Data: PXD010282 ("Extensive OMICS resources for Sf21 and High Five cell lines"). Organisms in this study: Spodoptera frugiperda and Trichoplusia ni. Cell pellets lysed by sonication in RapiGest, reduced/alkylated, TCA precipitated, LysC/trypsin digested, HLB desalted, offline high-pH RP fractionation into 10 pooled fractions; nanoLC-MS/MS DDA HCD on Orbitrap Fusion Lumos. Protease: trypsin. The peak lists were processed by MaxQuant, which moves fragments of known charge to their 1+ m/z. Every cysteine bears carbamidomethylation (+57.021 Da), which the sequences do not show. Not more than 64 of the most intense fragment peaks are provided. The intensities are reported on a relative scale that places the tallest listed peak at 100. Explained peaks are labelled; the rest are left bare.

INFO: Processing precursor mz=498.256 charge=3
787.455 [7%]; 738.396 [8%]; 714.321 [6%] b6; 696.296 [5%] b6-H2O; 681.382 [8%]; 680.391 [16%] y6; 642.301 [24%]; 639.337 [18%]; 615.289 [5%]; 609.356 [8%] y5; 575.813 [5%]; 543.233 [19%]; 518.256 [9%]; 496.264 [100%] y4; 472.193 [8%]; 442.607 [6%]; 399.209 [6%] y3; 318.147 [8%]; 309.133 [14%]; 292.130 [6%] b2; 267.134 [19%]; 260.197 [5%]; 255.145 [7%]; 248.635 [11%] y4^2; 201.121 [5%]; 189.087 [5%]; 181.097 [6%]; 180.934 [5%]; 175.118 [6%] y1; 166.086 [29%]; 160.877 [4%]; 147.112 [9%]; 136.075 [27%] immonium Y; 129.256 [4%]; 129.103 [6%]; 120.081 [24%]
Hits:
1. YQGYTTVAIPSHR - 0.99
PTMs: none
Monoisotopic mass: 1491.7470 Da
Share of listed intensity explained: 42%
Cleavages seen: 7 of 12
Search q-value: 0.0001
From protein: Probable Ufm1-specific protease 2 (LOC113508396, A0A7E5X1Y1)
Protein positions: 433-445
Protein's organism: Trichoplusia ni
Observed mass: 1491.746 Da
Residues the ladder does not order: Y1-Q2, G3-T6, S11-H12